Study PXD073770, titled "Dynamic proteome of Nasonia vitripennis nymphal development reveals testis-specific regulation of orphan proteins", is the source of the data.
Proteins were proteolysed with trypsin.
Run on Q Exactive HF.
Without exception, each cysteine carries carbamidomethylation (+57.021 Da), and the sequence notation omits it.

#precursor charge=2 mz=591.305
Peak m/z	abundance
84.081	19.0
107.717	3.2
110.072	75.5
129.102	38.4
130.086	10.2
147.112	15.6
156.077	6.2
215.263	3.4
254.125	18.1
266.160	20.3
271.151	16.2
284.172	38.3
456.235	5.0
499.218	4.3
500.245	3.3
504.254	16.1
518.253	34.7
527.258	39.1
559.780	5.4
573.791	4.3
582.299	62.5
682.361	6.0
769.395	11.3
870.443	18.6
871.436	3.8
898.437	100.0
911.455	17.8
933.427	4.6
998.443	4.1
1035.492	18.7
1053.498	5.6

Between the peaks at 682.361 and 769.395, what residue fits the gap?
A difference of 87.034 is observed; it matches serine (S), residue mass 87.032.

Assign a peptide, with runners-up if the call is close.
1. NRPSGGISEHK (0.99)

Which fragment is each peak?
  898.437 b9
  110.072 imm. H
  582.299 prec-H2O++
  129.102 y1-H2O
  284.172 y2
  518.253 b10++
  266.160 y2-H2O
  84.081 imm. K-NH3
  1035.492 b10
  870.443 a9
  254.125 b2-NH3
  911.455 y9
  271.151 b2
  147.112 y1
  769.395 b8
  130.086 y1-NH3
  682.361 b7
  456.235 y9++
  500.245 y4